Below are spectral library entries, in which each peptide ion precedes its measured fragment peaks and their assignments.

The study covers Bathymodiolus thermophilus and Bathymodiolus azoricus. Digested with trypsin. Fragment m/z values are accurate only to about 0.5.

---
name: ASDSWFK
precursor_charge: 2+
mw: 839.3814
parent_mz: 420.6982
mzs: [411.60, 682.31, 513.57, 371.61, 556.67, 370.55, 412.41, 507.83, 414.53, 508.56, 159.08, 630.45, 769.35, 567.45, 399.62, 408.75, 398.30, 669.39, 683.41, 523.30, 402.90, 413.73, 490.47, 565.53, 262.29, 480.41, 306.28, 361.10, 207.17, 406.52, 405.30, 147.17, 504.59, 321.52, 694.32, 498.82, 557.53, 402.26, 131.03, 676.38, 499.54, 547.59, 670.40, 385.29, 779.47, 393.32, 625.49, 301.71, 458.84, 403.53, 548.59, 376.37, 404.29, 294.24, 600.24, 409.77, 350.28, 621.52, 751.47, 359.29, 391.45, 642.37, 664.40, 561.38]
intensities: [100, 48, 19, 19, 18, 10, 10, 10, 9, 8, 8, 8, 7, 7, 7, 6, 6, 5, 5, 5, 4, 4, 4, 4, 4, 4, 3, 3, 3, 3, 3, 3, 3, 3, 3, 3, 3, 2, 2, 2, 2, 2, 2, 2, 2, 2, 2, 2, 2, 2, 2, 2, 2, 2, 2, 2, 2, 2, 2, 2, 2, 2, 2, 2]
label: ["precursor-H2O++", "y5+", null, null, null, null, null, null, null, null, null, null, "y6+", "y4+", null, null, null, null, "y5+ M+1", null, null, null, null, null, null, "y3+", null, "b4+", null, null, null, "y1+", null, null, "b6+", null, null, null, "a2+", null, null, null, null, null, null, null, null, null, null, null, null, null, null, "y2+", null, null, null, null, null, null, null, null, null, null]
Probability correct: 99%

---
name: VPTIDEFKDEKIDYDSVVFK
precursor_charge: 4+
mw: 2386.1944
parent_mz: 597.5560
mzs: [573.20, 763.90, 731.44, 578.74, 788.51, 767.80, 789.18, 725.30, 576.20, 475.10, 575.32, 726.00, 757.71, 589.07, 673.27, 672.07, 916.47, 621.80, 495.83, 688.41, 660.18, 801.45, 615.52, 585.32, 762.44, 588.27, 446.31, 697.90, 544.52, 823.25, 568.68, 579.95, 779.80, 480.12, 429.53, 552.32, 655.22, 674.24, 586.30, 478.41, 948.50, 692.42, 763.20, 557.42, 773.73, 802.55, 735.12, 765.15, 925.08, 707.97, 781.53, 972.37, 582.74, 553.20, 841.45, 608.96, 730.09, 734.33, 496.54, 1029.50, 438.35, 564.50, 216.13, 591.41]
intensities: [100, 68, 59, 29, 23, 16, 15, 11, 8, 7, 6, 5, 5, 5, 5, 5, 5, 5, 5, 5, 5, 4, 4, 4, 4, 4, 4, 4, 4, 3, 3, 3, 3, 3, 3, 3, 3, 3, 3, 3, 3, 3, 3, 3, 2, 2, 2, 2, 2, 2, 2, 2, 2, 2, 2, 2, 2, 2, 2, 2, 2, 2, 2, 2]
label: [null, null, "y18+++", "b10-H2O++ or y14+++", null, null, null, "y18-H2O+++", null, null, null, null, null, null, null, "y11++", null, null, null, null, null, null, null, null, null, null, null, null, null, null, null, null, null, null, null, null, "b6+", null, null, null, "b16++", null, null, null, null, null, null, null, null, null, null, "y8+", null, null, null, null, null, null, null, null, null, null, null, null]
Probability correct: 95%

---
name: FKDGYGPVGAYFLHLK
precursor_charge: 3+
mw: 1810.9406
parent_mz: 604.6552
mzs: [769.16, 711.71, 948.52, 593.40, 771.68, 820.40, 657.36, 474.84, 770.07, 833.63, 419.01, 777.10, 856.67, 510.50, 949.40, 864.35, 411.04, 658.43, 828.22, 482.96, 542.55, 397.31, 564.49, 760.29, 555.79, 736.05, 276.27, 777.87, 821.37, 992.51, 573.43, 891.52, 446.41, 772.56, 668.40, 736.95, 572.69, 595.82, 231.24, 475.77, 712.61, 488.05, 391.31, 552.70, 682.97, 637.75, 596.58, 570.74, 921.46, 825.00, 683.79, 583.95, 592.62, 717.26, 739.32, 828.94, 496.60, 669.48, 554.84, 587.49, 589.45, 447.54, 745.18, 329.33]
intensities: [100, 28, 24, 22, 19, 18, 18, 17, 16, 14, 14, 14, 13, 11, 10, 10, 9, 9, 8, 8, 8, 8, 8, 8, 8, 7, 6, 6, 6, 6, 6, 6, 6, 6, 6, 6, 5, 5, 5, 5, 5, 4, 4, 4, 4, 4, 4, 4, 4, 4, 4, 4, 4, 3, 3, 3, 3, 3, 3, 3, 3, 3, 3, 3]
label: ["y14++", "y13++", "y8+", null, null, "y6+", "y5+", "y8++ or y13+++", null, "b15++", null, "b14++", null, "y4+", "y8+ M+1", "b8+", null, "y5+ M+1", null, null, null, "y3+", null, null, null, null, "b2+", null, "y6+ M+1", "b10+", null, "y7+", null, null, "b6+", null, null, null, null, null, null, null, "b3+", null, "y12++", null, null, null, "b9+", null, null, null, null, null, null, null, null, null, null, null, null, null, null, null]
Probability correct: 99%

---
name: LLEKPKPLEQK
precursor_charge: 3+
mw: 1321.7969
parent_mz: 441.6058
mzs: [549.12, 540.11, 605.66, 695.43, 432.07, 432.99, 307.85, 598.14, 524.99, 199.29, 434.97, 484.48, 423.12, 187.06, 696.42, 159.10, 822.55, 275.23, 227.25, 312.32, 614.47, 404.20, 258.25, 430.20, 472.34, 360.40, 429.32, 420.39, 666.36, 596.62, 839.55, 587.64, 424.19, 532.31, 424.99, 588.79, 507.10, 419.27, 426.48, 403.31, 348.23, 531.25, 240.17, 482.43, 473.53, 709.58, 602.29, 589.78, 401.46, 418.13, 359.05, 222.23, 257.26, 840.58, 413.39, 601.30, 147.16, 481.55, 569.31, 239.32, 406.04, 579.35, 342.12, 565.51]
intensities: [100, 46, 44, 37, 31, 23, 16, 13, 12, 12, 11, 11, 11, 11, 11, 9, 9, 8, 8, 8, 7, 7, 7, 7, 7, 7, 6, 6, 6, 6, 6, 5, 5, 5, 4, 4, 4, 4, 4, 4, 4, 3, 3, 3, 3, 3, 3, 3, 3, 3, 3, 3, 3, 3, 2, 2, 2, 2, 2, 2, 2, 2, 2, 2]
label: ["y9++", "y9-H2O++", "y10++", null, null, null, "y5++", null, "b9++", "a2+", null, "y8++ or b4+", null, null, null, null, "y7-NH3+", "y2+", "b2+", null, "y5+", null, null, null, null, null, null, "y7++", null, null, "y7+", null, null, null, null, null, null, null, null, null, null, null, null, null, null, "b6+", null, null, null, null, null, null, null, "y7+ M+1", null, null, "y1+", null, null, null, null, null, null, null]
Probability correct: 99%

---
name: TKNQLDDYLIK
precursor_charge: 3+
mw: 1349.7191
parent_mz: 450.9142
mzs: [441.55, 766.42, 653.38, 279.28, 439.27, 270.83, 535.64, 561.30, 421.76, 293.32, 418.22, 654.40, 284.61, 436.16, 437.23, 444.32, 472.37, 393.92, 438.54, 651.55, 350.97, 433.25, 442.46, 166.06, 440.40, 408.42, 432.21, 401.03, 536.44, 767.44, 419.10, 625.62, 342.34, 230.14, 562.04, 558.43, 532.23, 262.32, 275.74, 588.60, 272.21, 716.57, 429.49, 423.29, 786.38, 260.08, 373.35, 247.11, 594.25, 416.38, 513.49, 358.74, 430.71, 415.15, 585.37, 652.71, 251.08, 544.67, 603.35, 445.11, 518.87, 879.57, 553.34, 410.43]
intensities: [100, 80, 60, 50, 39, 37, 31, 29, 27, 27, 24, 22, 22, 21, 21, 21, 21, 21, 19, 19, 18, 17, 16, 16, 15, 15, 14, 13, 13, 12, 12, 12, 11, 10, 10, 10, 9, 9, 9, 8, 8, 8, 7, 7, 7, 7, 7, 7, 7, 7, 7, 7, 7, 6, 6, 6, 6, 6, 6, 6, 6, 6, 6, 6]
label: [null, "y6+", null, null, null, null, null, "y9++", null, "b5++", null, null, null, null, null, null, "b4+", null, null, "y5+", "b6++", null, null, null, null, "b7++", null, null, null, "y6+ M+1", null, "y10++", null, "b2+", null, null, null, null, null, null, null, null, null, null, null, null, "y3+", null, null, null, null, null, null, null, "b5+", "y5+ M+1", null, null, null, null, null, "y7+", null, null]
Probability correct: 99%

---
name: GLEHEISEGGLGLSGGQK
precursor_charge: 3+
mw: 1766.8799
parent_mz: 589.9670
mzs: [646.66, 561.89, 690.34, 562.49, 389.32, 476.34, 690.98, 647.51, 572.09, 553.04, 578.52, 547.80, 580.62, 646.04, 812.07, 581.30, 681.47, 811.41, 582.09, 638.06, 576.34, 573.06, 629.53, 568.75, 777.06, 633.46, 628.66, 718.75, 577.49, 459.32, 1009.51, 559.31, 697.44, 709.95, 705.53, 477.30, 548.44, 567.66, 575.55, 437.24, 624.55, 676.38, 679.33, 810.39, 574.65, 719.54, 570.93, 505.46, 579.26, 557.96, 560.33, 404.44, 747.32, 556.90, 563.76, 564.54, 545.37, 748.09, 372.27, 758.50, 498.01, 759.43, 483.43, 533.57]
intensities: [100, 99, 53, 52, 43, 42, 39, 34, 33, 33, 29, 29, 27, 27, 25, 20, 20, 19, 18, 17, 16, 16, 16, 15, 14, 14, 13, 13, 12, 11, 11, 11, 10, 10, 10, 9, 9, 9, 9, 9, 9, 9, 9, 8, 8, 8, 8, 8, 8, 7, 7, 7, 6, 6, 6, 6, 6, 6, 6, 6, 5, 5, 5, 5]
label: ["y7+ or b13++", "b11++", "b14++", null, "y4+", "y5+", null, null, null, "b11-H2O++", null, null, null, null, null, null, "b14-H2O++", "b17++", null, "b13-H2O++", null, null, null, null, null, null, null, null, null, "y5-NH3+", "b10+", null, null, "b15-H2O++", null, "y5+ M+1", null, null, null, "b4+ or y10++", null, null, "b6+", null, null, null, null, "b10++", null, null, null, null, null, null, null, null, "y12++", null, "y4-NH3+", null, null, null, null, null]
Probability correct: 99%